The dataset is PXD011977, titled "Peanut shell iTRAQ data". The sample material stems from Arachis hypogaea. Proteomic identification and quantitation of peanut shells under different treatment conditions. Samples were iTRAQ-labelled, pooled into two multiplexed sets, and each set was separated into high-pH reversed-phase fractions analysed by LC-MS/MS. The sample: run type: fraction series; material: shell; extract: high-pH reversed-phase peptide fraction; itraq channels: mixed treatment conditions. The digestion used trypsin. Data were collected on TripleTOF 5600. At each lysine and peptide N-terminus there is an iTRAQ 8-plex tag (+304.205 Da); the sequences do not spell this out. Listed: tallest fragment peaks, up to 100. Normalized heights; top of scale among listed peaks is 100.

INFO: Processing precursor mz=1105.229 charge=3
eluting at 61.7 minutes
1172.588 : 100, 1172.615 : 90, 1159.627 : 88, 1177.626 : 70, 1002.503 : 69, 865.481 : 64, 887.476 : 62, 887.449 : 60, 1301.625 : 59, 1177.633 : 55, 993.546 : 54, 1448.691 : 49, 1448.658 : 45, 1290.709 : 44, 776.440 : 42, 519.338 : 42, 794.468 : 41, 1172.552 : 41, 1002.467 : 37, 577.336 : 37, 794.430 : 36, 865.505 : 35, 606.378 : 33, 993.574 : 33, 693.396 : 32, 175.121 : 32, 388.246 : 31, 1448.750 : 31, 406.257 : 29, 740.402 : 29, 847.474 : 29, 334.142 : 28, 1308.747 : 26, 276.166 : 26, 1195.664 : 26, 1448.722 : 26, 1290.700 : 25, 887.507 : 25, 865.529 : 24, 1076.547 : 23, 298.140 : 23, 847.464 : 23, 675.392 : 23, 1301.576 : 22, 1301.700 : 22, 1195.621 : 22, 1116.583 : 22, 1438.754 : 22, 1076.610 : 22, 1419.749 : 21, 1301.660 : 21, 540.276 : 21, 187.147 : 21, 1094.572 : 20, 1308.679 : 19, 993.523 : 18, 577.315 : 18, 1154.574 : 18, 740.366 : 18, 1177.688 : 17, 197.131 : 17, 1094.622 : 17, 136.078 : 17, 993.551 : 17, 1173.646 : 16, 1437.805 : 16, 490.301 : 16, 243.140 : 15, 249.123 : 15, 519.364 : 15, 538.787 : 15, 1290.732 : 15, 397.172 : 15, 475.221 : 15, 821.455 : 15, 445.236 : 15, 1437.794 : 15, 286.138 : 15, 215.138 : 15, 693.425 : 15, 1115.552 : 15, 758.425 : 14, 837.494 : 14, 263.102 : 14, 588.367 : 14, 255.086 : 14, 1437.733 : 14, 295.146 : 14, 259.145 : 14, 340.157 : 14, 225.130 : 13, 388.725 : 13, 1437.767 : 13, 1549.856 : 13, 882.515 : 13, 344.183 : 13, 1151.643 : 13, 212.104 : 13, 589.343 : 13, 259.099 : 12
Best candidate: TLSSTAQTTIEIDSLFEGIDFYSTITR
Confidence in the match: secure
Molecular formula: C140[13C]7H233N34[15N]O51 | Calculated monoisotopic mass: 3312.6920 Da | Intensity explained: 41% | Order not fixed by the main ion series: I12-L15, T24-I25
Fragment assignments:
  1172.59 y(10)
  1002.50 y(8)
  887.45 y(7)
  1301.63 y(11)
  1177.63 b(9)-H2O
  1448.69 y(12)
  776.44 b(5)-H2O
  519.34 b(2)
  794.47 b(5)
  577.34 y(5)
  865.51 b(6)
  606.38 b(3)
  693.40 b(4)
  175.12 y(1)
  406.26 b(1)
  740.40 y(6)
  847.47 b(6)-H2O
  334.14 int. FEG
  1308.75 b(10)
  276.17 y(2)
  1195.66 b(9)
  675.39 b(4)-H2O
  1076.61 b(8)-H2O
  1419.75 b(11)-H2O
  1154.57 y(10)-H2O
  136.08 imm Y
  993.55 b(7)
  490.30 y(4)
  1290.73 b(10)-H2O
  286.14 int. GID
  1115.55 y(9)
  837.49 a(6)
  588.37 b(3)-H2O
  1437.77 b(11)
  344.18 int. TIE